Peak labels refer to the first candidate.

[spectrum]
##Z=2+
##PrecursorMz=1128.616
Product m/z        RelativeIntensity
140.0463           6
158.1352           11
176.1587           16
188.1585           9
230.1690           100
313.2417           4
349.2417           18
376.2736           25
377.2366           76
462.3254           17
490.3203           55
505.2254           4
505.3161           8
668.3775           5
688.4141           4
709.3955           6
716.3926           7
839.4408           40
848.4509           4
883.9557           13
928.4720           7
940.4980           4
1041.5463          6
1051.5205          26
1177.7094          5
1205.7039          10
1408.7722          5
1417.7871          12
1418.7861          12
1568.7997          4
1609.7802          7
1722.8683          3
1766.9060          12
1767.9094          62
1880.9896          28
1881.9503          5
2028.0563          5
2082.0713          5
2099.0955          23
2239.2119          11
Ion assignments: 376.2736 [y1+ +K(+229.16)], 505.3161 [y2+ +E], 668.3775 [y3+ +Y], 839.4408 [y5+ +GN], 1051.5205 [y7+ +PD], 1408.7722 [y8+ +K(+229.16)], 1568.7997 [y9+ +C(+57.02)], 1766.9060 [y11+ +PT], 883.9557 [y11++], 940.4980 [y12++ +L], 377.2366 [b1+ +(+229.16)-F], 490.3203 [b2+ +L], 688.4141 [b4+ +PT], 848.4509 [b5+ +C(+57.02)], 1205.7039 [b6+ +K(+229.16)], 1417.7871 [b8+ +PD], 709.3955 [b8++], 349.2417 [a1+], 462.3254 [a2+], 1177.7094 [a6+], 716.3926 [internal PTC(+57.02)K(+229.16)], 928.4720 [internal PTC(+57.02)K(+229.16)PD], 230.1690 [intact tag], 1418.7861 [b8+ 13C]
Suggested sequence: (+229.16)-FLPTC(+57.02)K(+229.16)PDGNYEK(+229.16), 0.99
PTMs: a TMT 6/10/11-plex tag on the N-terminus, carbamidomethylation on C5, a TMT 6/10/11-plex tag on K6 and a TMT 6/10/11-plex tag on K13 | Intensity explained: 70% | Backbone bonds with an ion: 9 of 12 | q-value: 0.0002 | Protein: Thyroglobulin type-1 domain-containing protein (NEMVEDRAFT_v1g113598, A7SCV6) | Residues: 144-156 | Neutral mass: 2255.217 Da

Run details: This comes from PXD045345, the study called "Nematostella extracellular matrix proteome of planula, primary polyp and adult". The sample under study is from Nematostella vectensis. Peptides were produced with trypsin as the protease. The measurements were made on Q Exactive.